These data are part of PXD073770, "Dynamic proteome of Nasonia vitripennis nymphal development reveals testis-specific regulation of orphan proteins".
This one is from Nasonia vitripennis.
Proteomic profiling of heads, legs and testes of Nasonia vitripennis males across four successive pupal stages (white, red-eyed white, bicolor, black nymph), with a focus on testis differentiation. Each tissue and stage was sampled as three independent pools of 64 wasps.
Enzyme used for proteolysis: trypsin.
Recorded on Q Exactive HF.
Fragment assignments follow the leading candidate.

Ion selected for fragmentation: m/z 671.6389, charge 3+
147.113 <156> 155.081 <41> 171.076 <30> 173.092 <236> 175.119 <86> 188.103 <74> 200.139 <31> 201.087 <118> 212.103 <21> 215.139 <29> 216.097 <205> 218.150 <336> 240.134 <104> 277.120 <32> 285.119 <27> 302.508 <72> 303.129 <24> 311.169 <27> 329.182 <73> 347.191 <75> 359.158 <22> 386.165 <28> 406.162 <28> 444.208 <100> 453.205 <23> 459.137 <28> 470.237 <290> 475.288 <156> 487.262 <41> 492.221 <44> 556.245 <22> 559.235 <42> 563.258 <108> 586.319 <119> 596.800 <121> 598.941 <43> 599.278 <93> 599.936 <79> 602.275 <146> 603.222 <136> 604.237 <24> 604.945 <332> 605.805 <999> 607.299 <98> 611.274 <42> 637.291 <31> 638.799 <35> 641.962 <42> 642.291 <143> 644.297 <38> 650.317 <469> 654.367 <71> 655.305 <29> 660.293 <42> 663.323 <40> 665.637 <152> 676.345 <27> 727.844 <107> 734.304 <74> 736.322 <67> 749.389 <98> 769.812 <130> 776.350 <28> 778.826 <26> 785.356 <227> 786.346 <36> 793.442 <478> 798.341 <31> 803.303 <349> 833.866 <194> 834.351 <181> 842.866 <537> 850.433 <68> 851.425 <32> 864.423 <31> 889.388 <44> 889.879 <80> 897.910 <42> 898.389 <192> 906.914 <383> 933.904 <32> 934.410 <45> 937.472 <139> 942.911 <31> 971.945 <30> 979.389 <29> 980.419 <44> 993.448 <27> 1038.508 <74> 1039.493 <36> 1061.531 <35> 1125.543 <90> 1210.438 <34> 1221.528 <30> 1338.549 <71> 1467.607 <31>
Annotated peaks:
  147.113 y1 +K
  218.150 y2 +A
  475.288 y4 +EK
  776.350 y13 2+
  897.910 y15 2+ +DK
  980.419 b7
  1338.549 b10 +QDD
  769.812 b12 2+ +AE
  834.351 b13 2+ +E
  898.389 b14 2+ +K
  933.904 b15 2+ +A
  200.139 y2-H2O
  586.319 y5-H2O
  329.182 y6-H2O 2+
  444.208 y8-H2O 2+
  637.291 y11-H2O 2+
  889.388 b14-H2O 2+
  889.879 b14-NH3 2+
  665.637 precursor-H2O 3+
  934.410 b15 2+ isotope
Best hit: W(+31.99)DKFLEEQDDAEEKAK 0.55 or something unlisted 0.45
Observed mass: 2011.895 Da